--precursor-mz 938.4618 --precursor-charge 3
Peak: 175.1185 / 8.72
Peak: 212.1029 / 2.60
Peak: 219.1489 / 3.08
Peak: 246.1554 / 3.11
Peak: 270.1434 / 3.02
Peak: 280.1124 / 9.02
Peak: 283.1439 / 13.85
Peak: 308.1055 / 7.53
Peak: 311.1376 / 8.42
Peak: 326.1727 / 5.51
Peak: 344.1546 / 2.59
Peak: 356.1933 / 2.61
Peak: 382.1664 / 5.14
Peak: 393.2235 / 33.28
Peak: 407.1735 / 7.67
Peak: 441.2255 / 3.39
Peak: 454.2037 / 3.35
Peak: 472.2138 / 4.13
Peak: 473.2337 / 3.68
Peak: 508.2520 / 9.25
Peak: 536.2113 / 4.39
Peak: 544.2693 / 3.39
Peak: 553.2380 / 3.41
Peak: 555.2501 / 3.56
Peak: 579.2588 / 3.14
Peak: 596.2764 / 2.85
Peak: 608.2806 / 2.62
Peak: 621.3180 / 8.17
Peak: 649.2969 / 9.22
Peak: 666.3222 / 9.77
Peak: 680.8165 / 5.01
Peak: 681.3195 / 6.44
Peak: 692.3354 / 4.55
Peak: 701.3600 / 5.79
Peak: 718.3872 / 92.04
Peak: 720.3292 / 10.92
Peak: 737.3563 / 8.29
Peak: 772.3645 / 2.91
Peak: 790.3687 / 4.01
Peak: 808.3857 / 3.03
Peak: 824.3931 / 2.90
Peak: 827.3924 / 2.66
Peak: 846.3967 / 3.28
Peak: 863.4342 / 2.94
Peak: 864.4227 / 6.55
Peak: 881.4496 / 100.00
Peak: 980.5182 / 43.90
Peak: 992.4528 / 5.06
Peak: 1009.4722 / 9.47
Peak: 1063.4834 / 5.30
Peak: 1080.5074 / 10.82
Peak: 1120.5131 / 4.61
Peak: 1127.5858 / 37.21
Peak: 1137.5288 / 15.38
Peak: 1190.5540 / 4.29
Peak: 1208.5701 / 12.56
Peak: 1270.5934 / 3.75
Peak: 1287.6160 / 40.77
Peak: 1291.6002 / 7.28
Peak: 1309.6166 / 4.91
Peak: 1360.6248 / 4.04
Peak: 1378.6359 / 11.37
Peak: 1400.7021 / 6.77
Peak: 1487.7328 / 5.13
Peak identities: 1137.53 [y20^2+] | 1208.57 [y22^2+] | 175.12 [y1] | 1270.59 [y24-H2O^2+] | 246.16 [y2] | 863.43 [b10-H2O]
Rank 1: ALAAAAADPESPEGGC[+57.0215]SLAWRLTHLAR, carrying a sodium ion in place of a proton (+21.982 Da) at an undetermined site
Reliability: low
Other contenders: n/a
Observed mass: 2812.364 Da

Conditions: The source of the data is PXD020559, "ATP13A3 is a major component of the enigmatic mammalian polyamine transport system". Material from Cricetulus griseus was analysed. Recorded for this sample: strain: CHO cells; material: cells; extract: membrane fraction. Digestion of the proteins employed trypsin. Mass spectrometer used: Q Exactive HF. Multiply charged fragments may be listed at their singly charged m/z, since the data were charge-deconvoluted.